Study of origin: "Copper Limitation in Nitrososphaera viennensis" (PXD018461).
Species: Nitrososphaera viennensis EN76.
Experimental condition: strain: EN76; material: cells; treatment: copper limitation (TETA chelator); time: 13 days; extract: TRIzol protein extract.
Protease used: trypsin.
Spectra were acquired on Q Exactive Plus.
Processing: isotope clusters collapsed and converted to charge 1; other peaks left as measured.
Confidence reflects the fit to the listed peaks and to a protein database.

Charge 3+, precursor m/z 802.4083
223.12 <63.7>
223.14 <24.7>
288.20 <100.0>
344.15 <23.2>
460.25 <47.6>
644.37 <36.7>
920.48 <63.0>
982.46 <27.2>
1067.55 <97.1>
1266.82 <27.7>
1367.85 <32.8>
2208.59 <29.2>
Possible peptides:
1) (ac)-AAERQPTEGVGSLFFELAGDLR: 90%
Modified residues: acetylation on the N-terminus | Calculated mass: 2404.2023 Da | Error: +0.3 ppm | Share of listed intensity explained: 65% | Bonds covered: 6 of 21 | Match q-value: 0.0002 | Species: Nitrososphaera viennensis
Peak assignments: y(2) 288.20 | y(4) 460.25 | y(6) 644.37 | y(8) 920.48 | y(9) 1067.55 | b(9) 982.46